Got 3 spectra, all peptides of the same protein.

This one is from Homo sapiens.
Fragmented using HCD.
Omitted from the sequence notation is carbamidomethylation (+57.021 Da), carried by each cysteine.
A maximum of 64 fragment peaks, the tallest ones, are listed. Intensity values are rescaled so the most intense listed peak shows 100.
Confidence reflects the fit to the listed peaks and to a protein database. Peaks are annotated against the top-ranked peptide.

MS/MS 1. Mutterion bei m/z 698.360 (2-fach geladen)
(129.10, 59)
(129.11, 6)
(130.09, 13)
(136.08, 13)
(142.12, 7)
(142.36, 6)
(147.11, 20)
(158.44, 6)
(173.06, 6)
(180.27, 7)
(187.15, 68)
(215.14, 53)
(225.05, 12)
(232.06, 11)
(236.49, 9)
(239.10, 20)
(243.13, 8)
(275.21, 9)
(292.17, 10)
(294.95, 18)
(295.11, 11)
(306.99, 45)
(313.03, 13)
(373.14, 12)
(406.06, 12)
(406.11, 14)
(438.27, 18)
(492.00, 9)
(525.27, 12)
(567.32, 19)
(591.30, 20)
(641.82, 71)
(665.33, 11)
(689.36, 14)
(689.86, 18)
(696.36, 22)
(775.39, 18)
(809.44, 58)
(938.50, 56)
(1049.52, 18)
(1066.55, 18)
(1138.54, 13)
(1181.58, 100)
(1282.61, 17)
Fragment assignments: 147.11 [y1], 275.21 [y2], 438.27 [y3], 567.32 [y4], 696.36 [y5], 809.44 [y6], 938.50 [y7], 1066.55 [y8], 1181.58 [y9], 591.30 [y9 2+], 1282.61 [y10], 641.82 [y10 2+], 215.14 [b2], 129.10 [y1-H2O], 130.09 [y1-NH3], 1049.52 [y8-NH3], 525.27 [y8-NH3 2+], 187.15 [a2], 689.36 [precursor-H2O 2+], 689.86 [precursor-NH3 2+], 292.17 [internal YK], 373.14 [internal DQE], 136.08 [imm(Y)]
Possible identities:
#1 LTDQELEEYKK 99%

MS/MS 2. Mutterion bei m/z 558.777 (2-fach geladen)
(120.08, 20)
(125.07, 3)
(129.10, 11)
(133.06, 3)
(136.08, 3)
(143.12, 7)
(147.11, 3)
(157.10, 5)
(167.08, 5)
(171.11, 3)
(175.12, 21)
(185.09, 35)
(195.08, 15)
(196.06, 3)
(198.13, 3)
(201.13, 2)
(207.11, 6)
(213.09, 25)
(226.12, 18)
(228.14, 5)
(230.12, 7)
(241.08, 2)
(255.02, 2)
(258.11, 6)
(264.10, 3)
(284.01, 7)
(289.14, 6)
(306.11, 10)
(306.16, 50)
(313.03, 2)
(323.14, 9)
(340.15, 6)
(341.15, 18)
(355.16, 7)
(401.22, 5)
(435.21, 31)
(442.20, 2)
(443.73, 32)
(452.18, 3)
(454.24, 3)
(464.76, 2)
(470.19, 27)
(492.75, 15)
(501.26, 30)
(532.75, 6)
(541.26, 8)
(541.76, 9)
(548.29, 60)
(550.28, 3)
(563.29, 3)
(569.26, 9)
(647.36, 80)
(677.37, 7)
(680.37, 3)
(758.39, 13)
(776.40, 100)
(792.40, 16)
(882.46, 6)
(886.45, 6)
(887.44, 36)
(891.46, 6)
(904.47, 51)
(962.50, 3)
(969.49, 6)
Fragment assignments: 175.12 [y1], 306.16 [y2], 435.21 [y3], 548.29 [y4], 647.36 [y5], 776.40 [y6], 904.47 [y7], 501.26 [y8 2+], 213.09 [b2], 341.15 [b3], 470.19 [b4], 569.26 [b5], 289.14 [y2-NH3], 758.39 [y6-H2O], 886.45 [y7-H2O], 887.44 [y7-NH3], 443.73 [y7-H2O 2+], 492.75 [y8-NH3 2+], 195.08 [b2-H2O], 323.14 [b3-H2O], 452.18 [b4-H2O], 185.09 [a2], 442.20 [a4], 198.13 [internal PQ-CO], 226.12 [internal PQ], 230.12 [internal QE-CO], 258.11 [internal QE], 355.16 [internal PQE], 454.24 [internal PQEV]
Possible identities:
#1 DPQEVLEMR 99%

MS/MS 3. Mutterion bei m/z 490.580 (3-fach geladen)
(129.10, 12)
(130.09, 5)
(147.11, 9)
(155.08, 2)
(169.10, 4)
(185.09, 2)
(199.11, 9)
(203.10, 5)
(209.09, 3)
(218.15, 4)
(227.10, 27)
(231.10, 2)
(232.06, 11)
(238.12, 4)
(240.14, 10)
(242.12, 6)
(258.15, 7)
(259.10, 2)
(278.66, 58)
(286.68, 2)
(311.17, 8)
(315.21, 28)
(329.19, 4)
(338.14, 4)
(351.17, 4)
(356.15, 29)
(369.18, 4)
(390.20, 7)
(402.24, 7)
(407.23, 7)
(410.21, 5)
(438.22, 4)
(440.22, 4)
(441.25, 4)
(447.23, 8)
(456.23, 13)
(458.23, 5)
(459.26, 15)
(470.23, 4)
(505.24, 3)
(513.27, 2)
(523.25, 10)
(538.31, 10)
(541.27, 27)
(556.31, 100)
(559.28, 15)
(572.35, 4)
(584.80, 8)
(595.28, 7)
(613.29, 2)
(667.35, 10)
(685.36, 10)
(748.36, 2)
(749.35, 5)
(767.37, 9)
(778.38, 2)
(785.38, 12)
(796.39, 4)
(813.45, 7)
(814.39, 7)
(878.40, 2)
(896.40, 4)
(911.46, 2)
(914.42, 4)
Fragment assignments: 147.11 [y1], 218.15 [y2], 315.21 [y3], 402.24 [y4], 459.26 [y5], 556.31 [y6], 278.66 [y6 2+], 685.36 [y7], 911.46 [y9], 456.23 [y9 2+], 258.15 [b2], 559.28 [b5], 785.38 [b7], 914.42 [b8], 129.10 [y1-H2O], 130.09 [y1-NH3], 441.25 [y5-H2O], 538.31 [y6-H2O], 667.35 [y7-H2O], 796.39 [y8-H2O], 447.23 [y9-H2O 2+], 240.14 [b2-H2O], 369.18 [b3-H2O], 185.09 [b3-H2O 2+], 470.23 [b4-H2O], 541.27 [b5-H2O], 767.37 [b7-H2O], 896.40 [b8-H2O], 155.08 [internal PG], 169.10 [internal AP], 199.11 [internal PE-CO], 203.10 [internal ET-CO], 209.09 [internal PE-H2O], 227.10 [internal PE], 231.10 [internal ET], 242.12 [internal PGS], 259.10 [internal EE], 338.14 [internal PEE-H2O], 356.15 [internal PEE], 410.21 [internal PGSPA]
Possible identities:
#1 EKETAPEEPGSPAK 99%

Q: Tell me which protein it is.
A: Beta-adducin (ADD2, P35612).

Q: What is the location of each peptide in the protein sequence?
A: DPQEVLEMR (491-499), LTDQELEEYKK (560-570), EKETAPEEPGSPAK (582-595).

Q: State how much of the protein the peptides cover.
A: Together they cover 34 out of 726 residues (5%).